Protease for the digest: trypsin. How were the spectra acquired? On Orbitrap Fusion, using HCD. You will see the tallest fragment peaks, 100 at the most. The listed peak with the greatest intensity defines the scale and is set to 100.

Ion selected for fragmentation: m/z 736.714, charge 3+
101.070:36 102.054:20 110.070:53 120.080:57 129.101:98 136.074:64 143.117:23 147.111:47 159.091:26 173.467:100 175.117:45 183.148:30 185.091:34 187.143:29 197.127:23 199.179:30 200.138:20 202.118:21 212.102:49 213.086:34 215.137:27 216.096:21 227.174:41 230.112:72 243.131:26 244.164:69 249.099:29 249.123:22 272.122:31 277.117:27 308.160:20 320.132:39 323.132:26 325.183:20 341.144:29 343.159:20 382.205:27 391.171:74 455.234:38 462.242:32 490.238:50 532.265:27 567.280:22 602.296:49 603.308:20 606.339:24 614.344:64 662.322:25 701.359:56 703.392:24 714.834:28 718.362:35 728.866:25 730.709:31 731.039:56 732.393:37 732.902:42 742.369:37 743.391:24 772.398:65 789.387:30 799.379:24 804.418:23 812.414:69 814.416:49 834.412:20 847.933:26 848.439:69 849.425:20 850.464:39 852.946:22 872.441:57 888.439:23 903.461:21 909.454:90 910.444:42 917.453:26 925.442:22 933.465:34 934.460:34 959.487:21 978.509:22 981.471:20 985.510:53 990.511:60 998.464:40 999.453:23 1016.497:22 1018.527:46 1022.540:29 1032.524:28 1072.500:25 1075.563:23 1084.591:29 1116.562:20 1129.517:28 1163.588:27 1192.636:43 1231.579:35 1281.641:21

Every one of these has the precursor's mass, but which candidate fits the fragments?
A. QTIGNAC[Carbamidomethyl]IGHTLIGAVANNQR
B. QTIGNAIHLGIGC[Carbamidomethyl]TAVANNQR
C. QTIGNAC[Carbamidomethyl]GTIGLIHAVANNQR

Answer: C (QTIGNAC[Carbamidomethyl]GTIGLIHAVANNQR). The counts of b and y ions that match are 9 for A, 8 for B and 13 for C.

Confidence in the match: almost certain, 99%
Peaks accounted for:
a1	101.07
imm(H)	110.07
y1	175.12
a2	202.12
b2-H2O	212.10
b2-NH3	213.09
b2	230.11
b3-H2O	325.18
b4-H2O	382.21
y8 2+	455.23
b6-H2O	567.28
y5	602.30
y6	701.36
precursor-H2O 3+	730.71
precursor-NH3 3+	731.04
y14 2+	732.39
y7	772.40
y15 2+	812.41
y16 2+	847.93
y8	909.45
y18 2+	933.47
b10-H2O	998.46
b10-NH3	999.45
y9	1022.54
y11	1192.64
b13-H2O	1281.64